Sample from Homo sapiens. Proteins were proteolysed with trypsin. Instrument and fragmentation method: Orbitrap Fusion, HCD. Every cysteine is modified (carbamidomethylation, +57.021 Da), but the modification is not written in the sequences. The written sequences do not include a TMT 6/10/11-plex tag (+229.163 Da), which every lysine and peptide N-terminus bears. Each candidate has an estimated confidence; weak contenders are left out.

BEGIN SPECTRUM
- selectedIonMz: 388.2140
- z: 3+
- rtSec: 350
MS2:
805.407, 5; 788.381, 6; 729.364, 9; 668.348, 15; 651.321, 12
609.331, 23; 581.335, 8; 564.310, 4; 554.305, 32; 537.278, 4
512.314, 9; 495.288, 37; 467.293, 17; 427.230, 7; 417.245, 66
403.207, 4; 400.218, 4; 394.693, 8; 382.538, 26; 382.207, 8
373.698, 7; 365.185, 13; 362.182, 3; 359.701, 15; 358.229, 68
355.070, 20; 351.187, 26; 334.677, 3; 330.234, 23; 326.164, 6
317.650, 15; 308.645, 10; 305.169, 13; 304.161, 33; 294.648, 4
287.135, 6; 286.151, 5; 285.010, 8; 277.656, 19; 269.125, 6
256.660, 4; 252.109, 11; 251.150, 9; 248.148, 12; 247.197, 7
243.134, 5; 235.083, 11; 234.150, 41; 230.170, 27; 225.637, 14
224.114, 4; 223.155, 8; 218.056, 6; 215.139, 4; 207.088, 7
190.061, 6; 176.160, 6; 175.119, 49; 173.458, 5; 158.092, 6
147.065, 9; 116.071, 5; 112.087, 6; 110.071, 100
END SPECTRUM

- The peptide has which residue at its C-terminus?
  R (arginine).

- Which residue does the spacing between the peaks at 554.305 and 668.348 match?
  Subtraction gives 114.043, which matches the residue mass of asparagine (N) (114.043).

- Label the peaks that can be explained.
  y1 +R 175.119, y2 +E 304.161, y3 +L 417.245, y4 +H 554.305, y4²⁺ 277.656, y5 +N 668.348, y5²⁺ 334.677, y6 +H 805.407, y6²⁺ 403.207, b1 +Q 358.229, b2 +H 495.288, b2²⁺ 248.148, b3 +N 609.331, b3²⁺ 305.169, b4²⁺ +H 373.698, y1-NH3 158.092, y2-H2O 286.151, y2-NH3 287.135, y3-NH3 400.218, y4-NH3 537.278, y5-NH3 651.321, y5-NH3²⁺ 326.164, y6-NH3 788.381, y6-NH3²⁺ 394.693, b4-NH3 729.364, b4-NH3²⁺ 365.185, a1 330.234, a2 467.293, a3 581.335, p-H2O³⁺ 382.207, p-NH3³⁺ 382.538, internal LE-CO 215.139, internal HL-CO 223.155, internal HN-CO 224.114, internal LE 243.134, internal HL 251.150, internal HN 252.109, immonium H 110.071, immonium R-NH3 112.087, tag ion 230.170

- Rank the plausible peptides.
  QHNHLER (0.99)